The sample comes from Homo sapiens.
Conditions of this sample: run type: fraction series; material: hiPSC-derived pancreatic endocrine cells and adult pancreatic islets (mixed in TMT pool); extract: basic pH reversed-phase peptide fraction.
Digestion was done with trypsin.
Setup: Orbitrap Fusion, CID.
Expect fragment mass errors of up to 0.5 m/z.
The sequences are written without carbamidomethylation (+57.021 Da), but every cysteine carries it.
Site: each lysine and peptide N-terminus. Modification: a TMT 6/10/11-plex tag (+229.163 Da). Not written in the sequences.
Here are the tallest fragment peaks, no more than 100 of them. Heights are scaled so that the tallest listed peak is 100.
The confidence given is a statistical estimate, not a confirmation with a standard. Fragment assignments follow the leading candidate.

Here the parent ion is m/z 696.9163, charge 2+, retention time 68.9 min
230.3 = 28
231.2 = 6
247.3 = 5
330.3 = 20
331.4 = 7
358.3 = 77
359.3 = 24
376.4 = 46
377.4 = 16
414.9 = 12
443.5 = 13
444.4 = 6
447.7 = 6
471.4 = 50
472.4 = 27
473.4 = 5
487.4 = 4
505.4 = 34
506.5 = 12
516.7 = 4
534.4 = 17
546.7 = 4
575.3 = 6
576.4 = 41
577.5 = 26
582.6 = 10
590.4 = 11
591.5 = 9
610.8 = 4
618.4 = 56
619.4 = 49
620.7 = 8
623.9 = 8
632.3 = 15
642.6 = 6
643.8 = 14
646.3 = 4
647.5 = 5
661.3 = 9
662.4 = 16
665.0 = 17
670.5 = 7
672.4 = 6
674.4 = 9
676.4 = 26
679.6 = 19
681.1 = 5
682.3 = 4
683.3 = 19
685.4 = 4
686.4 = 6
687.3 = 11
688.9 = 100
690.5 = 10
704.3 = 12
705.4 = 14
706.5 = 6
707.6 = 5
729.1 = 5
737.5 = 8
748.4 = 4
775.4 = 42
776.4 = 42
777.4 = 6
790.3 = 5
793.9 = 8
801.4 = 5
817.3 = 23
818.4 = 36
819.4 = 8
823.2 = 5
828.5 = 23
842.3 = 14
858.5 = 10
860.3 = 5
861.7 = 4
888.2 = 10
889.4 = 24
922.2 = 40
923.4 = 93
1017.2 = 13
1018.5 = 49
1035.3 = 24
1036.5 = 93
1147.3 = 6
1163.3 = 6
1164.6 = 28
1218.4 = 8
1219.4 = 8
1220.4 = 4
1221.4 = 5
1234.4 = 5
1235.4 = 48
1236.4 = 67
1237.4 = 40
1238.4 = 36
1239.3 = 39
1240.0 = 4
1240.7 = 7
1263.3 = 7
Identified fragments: 376.4 is y(1) +K; 505.4 is y(2) +E; 576.4 is y(3) +A; 704.3 is y(4) +Q; 775.4 is y(5) +A; 922.2 is y(6) +F; 358.3 is b(1) +Q; 471.4 is b(2) +L; 618.4 is b(3) +F; 487.4 is y(2)-H2O; 686.4 is y(4)-H2O; 672.4 is b(4)-NH3; 330.3 is a(1); 443.5 is a(2); 590.4 is a(3); 688.9 is precursor-NH3++; 359.3 is b(1) isotope; 377.4 is y(1) isotope; 506.5 is y(2) isotope
Putative IDs:
1. QLFAQAEK (prob. 99%)
PTMs: only the fixed ones | Molecular formula: C58[13C]8H107N13[15N]2O17 | Monoisotopic mass: 1391.8178 Da | Precursor error: +0.1 ppm | Backbone bonds with an ion: 7 of 7 | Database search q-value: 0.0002 | Species: Homo sapiens